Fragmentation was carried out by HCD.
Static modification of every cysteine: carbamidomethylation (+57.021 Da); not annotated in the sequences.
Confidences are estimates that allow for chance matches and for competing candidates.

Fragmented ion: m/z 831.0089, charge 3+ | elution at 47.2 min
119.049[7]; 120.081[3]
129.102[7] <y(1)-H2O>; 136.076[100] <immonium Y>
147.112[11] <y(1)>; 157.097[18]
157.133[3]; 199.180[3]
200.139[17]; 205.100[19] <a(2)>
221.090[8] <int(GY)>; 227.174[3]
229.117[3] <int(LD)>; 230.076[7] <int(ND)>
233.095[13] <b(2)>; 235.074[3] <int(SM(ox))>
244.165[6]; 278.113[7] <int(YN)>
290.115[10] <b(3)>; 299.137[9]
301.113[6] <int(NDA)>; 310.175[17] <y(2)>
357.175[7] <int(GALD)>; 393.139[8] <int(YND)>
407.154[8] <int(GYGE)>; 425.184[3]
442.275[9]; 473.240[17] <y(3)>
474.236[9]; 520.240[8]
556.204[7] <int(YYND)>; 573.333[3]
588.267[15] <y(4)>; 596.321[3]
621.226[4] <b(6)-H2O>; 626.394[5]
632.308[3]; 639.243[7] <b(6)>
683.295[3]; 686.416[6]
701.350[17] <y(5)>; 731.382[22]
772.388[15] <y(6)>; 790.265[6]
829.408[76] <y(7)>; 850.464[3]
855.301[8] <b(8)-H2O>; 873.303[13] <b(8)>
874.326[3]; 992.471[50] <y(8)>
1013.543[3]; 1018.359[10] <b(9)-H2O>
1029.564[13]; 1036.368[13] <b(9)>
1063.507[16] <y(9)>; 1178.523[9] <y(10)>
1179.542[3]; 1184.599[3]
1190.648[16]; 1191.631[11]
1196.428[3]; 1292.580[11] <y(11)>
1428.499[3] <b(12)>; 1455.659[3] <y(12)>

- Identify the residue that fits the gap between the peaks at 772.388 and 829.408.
  For a gap of 57.020, the match is glycine (G), with residue mass 57.021.

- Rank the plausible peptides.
  TMGYGESM(ox)YYNDAYGALDYYK
Estimated confidence: 99%

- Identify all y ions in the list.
  y1, y2, y3, y4, y5, y6, y7, y8, y9, y10, y11 and y12.